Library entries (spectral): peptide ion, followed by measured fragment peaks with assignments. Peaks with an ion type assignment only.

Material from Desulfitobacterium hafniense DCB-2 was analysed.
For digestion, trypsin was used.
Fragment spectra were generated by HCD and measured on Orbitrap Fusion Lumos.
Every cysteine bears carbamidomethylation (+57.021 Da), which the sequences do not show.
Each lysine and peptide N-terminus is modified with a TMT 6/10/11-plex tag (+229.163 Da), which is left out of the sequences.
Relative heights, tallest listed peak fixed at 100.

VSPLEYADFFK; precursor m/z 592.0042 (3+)
1. 102.0558 [5] = immonium E
2. 120.0818 [29] = immonium F
3. 136.0769 [67] = immonium Y
4. 183.1508 [1] = internal PL-CO
5. 187.0730 [1] = internal AD
6. 207.1146 [6] = internal YA-CO
7. 211.1460 [1] = internal PL
8. 230.1722 [19] = cleaved tag
9. 235.1098 [12] = internal YA
10. 263.1050 [1] = internal DF
11. 265.1207 [3] = internal EY-CO
12. 275.1052 [1] = internal EY-H2O
13. 293.1158 [1] = internal EY
14. 301.2466 [6] = a1
15. 329.2418 [13] = b1
16. 340.1899 [2] = internal PLE
17. 350.1379 [7] = internal YAD
18. 376.2795 [45] = y1
19. 388.2797 [2] = a2
20. 398.2641 [6] = b2-H2O
21. 416.2748 [35] = b2
22. 427.2229 [1] = internal SPLE
23. 495.3179 [2] = b3-H2O
24. 513.3286 [2] = b3
25. 523.3494 [58] = y2
26. 598.4184 [11] = a4
27. 626.4136 [35] = b4
28. 670.4191 [24] = y3
29. 727.4622 [17] = a5
30. 755.4572 [100] = b5
31. 767.4365 [2] = y4-H2O
32. 785.4470 [25] = y4
33. 838.4744 [2] = y5-H2O
34. 856.4849 [9] = y5
35. 890.5270 [3] = a6
36. 918.5222 [8] = b6
37. 989.5594 [2] = b7
38. 1019.5496 [2] = y6
39. 1104.5876 [14] = b8
Certainty: 99%

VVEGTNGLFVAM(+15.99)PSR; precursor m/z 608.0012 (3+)
1. 120.0819 [46] = immonium F
2. 172.0733 [6] = internal NG
3. 175.1207 [13] = y1
4. 185.0939 [3] = internal PS
5. 219.1514 [16] = internal FV-CO
6. 230.1725 [15] = cleaved tag
7. 245.1269 [4] = y2-NH3
8. 247.1466 [7] = internal FV
9. 301.2469 [11] = a1
10. 318.1846 [6] = internal GLF
11. 329.2421 [31] = b1
12. 342.1807 [27] = y3-NH3
13. 359.2074 [34] = y3
14. 400.3164 [4] = a2
15. 428.3117 [36] = b2
16. 442.2454 [14] = y4-CH4SO
17. 506.2443 [11] = y4
18. 513.2831 [59] = y5-CH4SO
19. 529.3605 [5] = a3
20. 557.3556 [37] = b3
21. 577.2820 [42] = y5
22. 596.3668 [5] = b4-H2O
23. 612.3524 [54] = y6-CH4SO
24. 614.3775 [31] = b4
25. 676.3513 [24] = y6
26. 687.4310 [10] = a5
27. 697.4156 [19] = b5-H2O
28. 715.4262 [29] = b5
29. 759.4220 [93] = y7-CH4SO
30. 801.4752 [5] = a6
31. 811.4594 [3] = b6-H2O
32. 823.4210 [27] = y7
33. 829.4701 [25] = b6
34. 858.4970 [7] = a7
35. 868.4812 [10] = b7-H2O
36. 872.5070 [6] = y8-CH4SO
37. 886.4918 [100] = b7
38. 929.5292 [7] = y9-CH4SO
39. 971.5817 [11] = a8
40. 982.5519 [8] = b8-NH3
41. 999.5767 [23] = b8
42. 1146.6467 [4] = b9
Certainty: 99%

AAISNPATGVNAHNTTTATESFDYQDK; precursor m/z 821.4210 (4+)
1. 110.0721 [16] = immonium H
2. 120.0817 [24] = immonium F
3. 136.0768 [39] = immonium Y
4. 207.1143 [15] = internal SF-CO
5. 230.1720 [29] = cleaved tag
6. 231.0995 [7] = internal TE
7. 235.1098 [5] = internal SF
8. 252.1109 [7] = internal HN
9. 263.1048 [10] = internal FD
10. 301.2101 [11] = b1
11. 350.1387 [6] = internal SFD
12. 372.2478 [19] = b2
13. 376.2791 [75] = y1
14. 473.2970 [6] = y2-H2O
15. 485.3331 [21] = b3
16. 491.3071 [69] = y2
17. 554.3552 [7] = b4-H2O
18. 572.3640 [18] = b4
19. 602.3400 [23] = y3-NH3
20. 619.3668 [46] = y3
21. 658.4150 [8] = a5
22. 668.3987 [9] = b5-H2O
23. 686.4095 [100] = b5
24. 765.4072 [6] = y4-NH3
25. 774.4138 [13] = b14 2+
26. 782.4326 [33] = y4
27. 824.9409 [12] = b15 2+
28. 854.4977 [10] = b7
29. 866.9579 [6] = b16-NH3 2+
30. 875.4645 [6] = b16 2+
31. 897.4581 [31] = y5
32. 916.9822 [11] = b17-H2O 2+
33. 917.4852 [21] = b17-H2O 2+ iso1
34. 953.0013 [7] = b18-NH3 2+
35. 955.5517 [12] = b8
36. 1044.5267 [15] = y6
37. 1111.6398 [11] = b10
38. 1131.5588 [9] = y7
39. 1225.6810 [8] = b11
40. 1226.6799 [10] = b11 iso1
41. 1296.7212 [14] = b12
42. 1297.7225 [19] = b12 iso1
Certainty: 99%

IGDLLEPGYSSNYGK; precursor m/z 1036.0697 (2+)
1. 136.0767 [7] = immonium Y
2. 155.0826 [8] = internal PG
3. 230.1719 [100] = cleaved tag
4. 315.2620 [15] = a1
5. 343.2573 [20] = b1
6. 376.2793 [20] = y1
7. 400.2800 [7] = b2
8. 433.3000 [13] = y2
9. 515.3074 [78] = b3
10. 596.3651 [8] = y3
11. 628.3926 [23] = b4
12. 710.4102 [7] = y4
13. 713.4807 [10] = a5
14. 741.4767 [22] = b5
15. 797.4417 [14] = y5
16. 842.5253 [12] = a6
17. 870.5211 [32] = b6
18. 884.4768 [14] = y6
19. 1104.5635 [8] = y8
20. 1201.6140 [46] = y9
21. 1330.6642 [7] = y10
Certainty: 99%

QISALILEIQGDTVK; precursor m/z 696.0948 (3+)
1. 101.0716 [2] = immonium Q
2. 102.0557 [2] = immonium E
3. 186.0881 [1] = internal QG
4. 199.1817 [4] = internal LI-CO
5. 201.1249 [2] = internal IS
6. 215.1403 [7] = internal LE-CO
7. 225.1245 [2] = internal LE-H2O
8. 227.1767 [5] = internal LI
9. 230.1716 [16] = cleaved tag
10. 242.1514 [4] = internal IQ
11. 243.1355 [13] = internal LE
12. 274.1054 [2] = internal GDT
13. 301.1167 [2] = internal QGD
14. 330.2367 [2] = a1
15. 356.2203 [2] = internal ILE
16. 358.2313 [9] = b1
17. 376.2784 [46] = y1
18. 429.7505 [4] = y6-H2O 2+
19. 443.3212 [2] = a2
20. 471.3163 [8] = b2
21. 475.3477 [16] = y2
22. 540.3391 [3] = b3-H2O
23. 558.3492 [10] = b3
24. 558.3832 [2] = y3-H2O
25. 576.3962 [21] = y3
26. 601.3909 [3] = a4
27. 611.3754 [3] = b4-H2O
28. 629.3867 [52] = b4
29. 673.4144 [1] = y4-H2O
30. 691.4240 [10] = y4
31. 714.4760 [6] = a5
32. 730.4348 [5] = y5-H2O
33. 742.4712 [100] = b5
34. 748.4455 [41] = y5
35. 827.5601 [2] = a6
36. 855.5561 [66] = b6
37. 858.4929 [5] = y6-H2O
38. 859.4800 [10] = y6-NH3
39. 876.5047 [17] = y6
40. 968.6404 [18] = b7
41. 989.5874 [6] = y7
42. 1069.6903 [2] = a8
43. 1097.6844 [22] = b8
44. 1101.6144 [2] = y8-NH3
45. 1118.6332 [4] = y8
46. 1210.7719 [2] = b9
Certainty: 99%

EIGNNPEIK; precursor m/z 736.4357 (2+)
1. 212.1043 [3] = internal NP
2. 227.1041 [11] = internal PE
3. 229.0947 [3] = internal NN
4. 230.1716 [100] = cleaved tag
5. 331.2203 [38] = a1
6. 340.1891 [3] = internal PEI
7. 341.1478 [3] = internal NPE
8. 359.2156 [80] = b1
9. 376.2787 [54] = y1
10. 399.2016 [3] = internal IGNN
11. 444.3055 [16] = a2
12. 472.3007 [26] = b2
13. 489.3638 [37] = y2
14. 529.3227 [18] = b3
15. 557.3329 [4] = y8 2+
16. 600.3962 [4] = y3-H2O
17. 615.3712 [15] = a4
18. 618.4077 [6] = y3
19. 643.3663 [35] = b4
20. 697.4504 [2] = y4-H2O
21. 715.4606 [77] = y4
22. 727.4305 [3] = precursor-H2O 2+
23. 727.9223 [17] = precursor-NH3 2+
24. 729.4144 [24] = a5
25. 740.3837 [7] = b5-NH3
26. 757.4097 [60] = b5
27. 812.4785 [7] = y5-NH3
28. 829.5041 [12] = y5
29. 854.4626 [5] = b6
30. 943.5482 [7] = y6
31. 955.5120 [12] = a7
32. 966.4800 [8] = b7-NH3
33. 983.5070 [31] = b7
34. 1000.5698 [24] = y7
35. 1068.5978 [5] = a8
36. 1079.5677 [3] = b8-NH3
37. 1096.5931 [12] = b8
38. 1113.6543 [14] = y8
Certainty: 99%